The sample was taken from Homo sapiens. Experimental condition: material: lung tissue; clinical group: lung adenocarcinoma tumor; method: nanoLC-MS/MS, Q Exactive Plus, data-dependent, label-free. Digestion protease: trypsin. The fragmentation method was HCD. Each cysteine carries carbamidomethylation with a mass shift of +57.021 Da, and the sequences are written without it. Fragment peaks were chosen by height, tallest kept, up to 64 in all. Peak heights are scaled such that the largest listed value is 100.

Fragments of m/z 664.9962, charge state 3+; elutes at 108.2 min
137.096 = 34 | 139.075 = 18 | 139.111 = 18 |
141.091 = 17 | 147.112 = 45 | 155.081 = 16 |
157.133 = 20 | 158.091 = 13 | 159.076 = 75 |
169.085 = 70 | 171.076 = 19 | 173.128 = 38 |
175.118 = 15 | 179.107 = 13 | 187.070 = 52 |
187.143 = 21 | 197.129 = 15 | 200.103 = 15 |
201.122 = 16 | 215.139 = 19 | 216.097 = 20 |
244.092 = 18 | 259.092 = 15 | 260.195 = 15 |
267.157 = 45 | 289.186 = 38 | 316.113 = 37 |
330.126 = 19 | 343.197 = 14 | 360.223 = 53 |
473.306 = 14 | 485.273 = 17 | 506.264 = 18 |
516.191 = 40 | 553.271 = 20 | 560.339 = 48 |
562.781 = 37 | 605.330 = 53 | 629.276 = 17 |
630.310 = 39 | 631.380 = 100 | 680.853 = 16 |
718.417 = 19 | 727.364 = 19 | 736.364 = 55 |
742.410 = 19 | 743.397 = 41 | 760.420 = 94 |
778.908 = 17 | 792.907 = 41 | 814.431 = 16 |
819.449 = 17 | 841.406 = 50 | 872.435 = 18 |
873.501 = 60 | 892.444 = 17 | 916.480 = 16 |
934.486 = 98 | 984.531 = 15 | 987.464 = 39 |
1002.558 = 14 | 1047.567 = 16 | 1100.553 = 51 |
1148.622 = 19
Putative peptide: DAEEAISQTIDTIVDMIK via the M+1 peak (favoured, 80%) or DAEEAISQ(+0.98)TIDTIVDMIK (outside chance, 5%)
The extra dalton could be deamidation or an isotope peak.
Peak labels under the best match:
147.11: y1
159.08: a2
187.07: b2
260.20: y2
316.11: b3
330.13: AEE internal
343.20: QTI internal
506.26: y4
516.19: b5
605.33: y5
629.28: b6
718.42: y6
916.48: y8-H2O
934.49: y8
1047.57: y9
1148.62: y10